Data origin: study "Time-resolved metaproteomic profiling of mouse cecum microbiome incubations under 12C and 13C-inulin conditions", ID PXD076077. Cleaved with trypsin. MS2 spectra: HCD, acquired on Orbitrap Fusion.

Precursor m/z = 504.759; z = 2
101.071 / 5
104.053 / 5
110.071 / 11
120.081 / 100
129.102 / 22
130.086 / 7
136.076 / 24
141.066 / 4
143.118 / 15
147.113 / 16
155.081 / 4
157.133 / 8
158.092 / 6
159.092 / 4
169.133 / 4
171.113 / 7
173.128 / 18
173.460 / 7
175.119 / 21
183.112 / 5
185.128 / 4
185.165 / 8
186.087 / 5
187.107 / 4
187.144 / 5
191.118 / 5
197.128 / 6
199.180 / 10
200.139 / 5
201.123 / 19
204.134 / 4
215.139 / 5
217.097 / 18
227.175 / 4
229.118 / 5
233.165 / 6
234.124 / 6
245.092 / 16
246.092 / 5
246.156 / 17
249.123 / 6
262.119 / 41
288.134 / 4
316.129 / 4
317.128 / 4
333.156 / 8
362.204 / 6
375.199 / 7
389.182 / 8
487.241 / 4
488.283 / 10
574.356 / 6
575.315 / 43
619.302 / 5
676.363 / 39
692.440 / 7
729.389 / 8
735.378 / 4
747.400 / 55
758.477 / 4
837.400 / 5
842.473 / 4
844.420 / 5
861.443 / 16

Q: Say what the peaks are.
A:
y1+ +R 175.119
y2+ +A 246.156
y3+ +E 375.199
y4+ +L 488.283
y5+ +S 575.315
y6+ +T 676.363
y7+ +A 747.400
y8+ +N 861.443
b2+ +FN 262.119
b3+ +A 333.156
y1-NH3+ 158.092
y7-H2O+ 729.389
y8-NH3+ 844.420
b2-NH3+ 245.092
b3-NH3+ 316.129
a2+ 234.124
int. SL-CO 173.128
int. SL-H2O 183.112
int. NA 186.087
int. SL 201.123
imm. F 120.081

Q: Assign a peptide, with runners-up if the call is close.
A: FNATSLEAR
Chance of being right: 99%

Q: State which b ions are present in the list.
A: b2 and b3.